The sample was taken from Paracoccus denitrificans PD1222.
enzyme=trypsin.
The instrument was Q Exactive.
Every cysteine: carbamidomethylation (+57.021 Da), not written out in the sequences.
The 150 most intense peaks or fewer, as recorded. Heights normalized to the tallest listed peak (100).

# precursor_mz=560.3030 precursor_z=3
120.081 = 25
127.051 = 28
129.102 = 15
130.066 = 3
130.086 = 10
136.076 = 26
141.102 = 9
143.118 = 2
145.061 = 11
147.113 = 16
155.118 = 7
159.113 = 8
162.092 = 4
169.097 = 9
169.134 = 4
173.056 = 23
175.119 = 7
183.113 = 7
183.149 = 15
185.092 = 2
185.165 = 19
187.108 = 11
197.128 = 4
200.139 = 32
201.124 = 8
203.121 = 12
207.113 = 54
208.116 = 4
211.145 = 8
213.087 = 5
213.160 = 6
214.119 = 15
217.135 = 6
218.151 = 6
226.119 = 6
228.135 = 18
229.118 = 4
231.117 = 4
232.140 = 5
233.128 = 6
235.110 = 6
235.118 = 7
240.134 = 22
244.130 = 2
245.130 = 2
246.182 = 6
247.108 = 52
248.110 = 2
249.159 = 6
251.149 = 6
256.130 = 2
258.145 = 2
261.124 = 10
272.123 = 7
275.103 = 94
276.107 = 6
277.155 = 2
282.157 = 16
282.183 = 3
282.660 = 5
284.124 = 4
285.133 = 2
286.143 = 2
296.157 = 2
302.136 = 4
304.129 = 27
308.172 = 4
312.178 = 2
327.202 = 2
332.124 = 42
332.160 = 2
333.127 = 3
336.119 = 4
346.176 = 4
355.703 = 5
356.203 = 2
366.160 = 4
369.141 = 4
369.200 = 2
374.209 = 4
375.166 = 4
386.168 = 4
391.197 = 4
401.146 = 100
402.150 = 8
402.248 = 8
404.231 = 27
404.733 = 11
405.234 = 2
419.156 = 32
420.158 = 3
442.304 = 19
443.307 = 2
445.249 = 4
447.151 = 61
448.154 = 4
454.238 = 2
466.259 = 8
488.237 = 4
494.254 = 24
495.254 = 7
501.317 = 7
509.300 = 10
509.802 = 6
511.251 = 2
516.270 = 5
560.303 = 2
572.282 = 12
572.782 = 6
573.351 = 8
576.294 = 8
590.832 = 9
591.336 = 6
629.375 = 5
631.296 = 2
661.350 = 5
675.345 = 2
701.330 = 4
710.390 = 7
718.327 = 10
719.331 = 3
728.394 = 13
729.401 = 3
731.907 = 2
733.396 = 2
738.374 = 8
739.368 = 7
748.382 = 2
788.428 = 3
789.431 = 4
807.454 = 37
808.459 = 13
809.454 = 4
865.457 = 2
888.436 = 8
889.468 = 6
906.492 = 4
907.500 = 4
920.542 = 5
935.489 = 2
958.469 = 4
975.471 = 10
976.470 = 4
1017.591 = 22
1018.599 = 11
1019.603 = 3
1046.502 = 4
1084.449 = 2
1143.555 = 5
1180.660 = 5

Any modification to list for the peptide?
The answer is no.

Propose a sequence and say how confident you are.
GDVNIYPLPHMPVVK - 99%

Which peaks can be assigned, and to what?
129.10 (y1-H2O) | 130.09 (y1-NH3) | 136.08 (immonium Y) | 145.06 (a2) | 147.11 (y1) | 173.06 (b2) | 244.13 (a3) | 246.18 (y2) | 272.12 (b3) | 355.70 (y6++) | 356.20 (y6++ iso1) | 369.14 (b4-NH3) | 386.17 (b4) | 404.23 (y7++) | 404.73 (y7++ iso1) | 405.23 (y7++ iso2) | 442.30 (y4) | 443.31 (y4 iso1) | 509.30 (y9++) | 509.80 (y9++ iso1) | 560.30 (precursor+++) | 573.35 (y5) | 590.83 (y10++) | 591.34 (y10++ iso1) | 807.45 (y7) | 808.46 (y7 iso1) | 920.54 (y8) | 1017.59 (y9) | 1018.60 (y9 iso1) | 1019.60 (y9 iso2) | 1180.66 (y10)

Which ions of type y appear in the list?
y1, y2, y4, y5, y6, y7, y8, y9 and y10.

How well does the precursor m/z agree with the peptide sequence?
Error -2.4 ppm vs. calculated m/z 560.3044.

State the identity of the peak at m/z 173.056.
Identity of m/z 173.056: b2 - the first 2 residues (GD), charge 1+.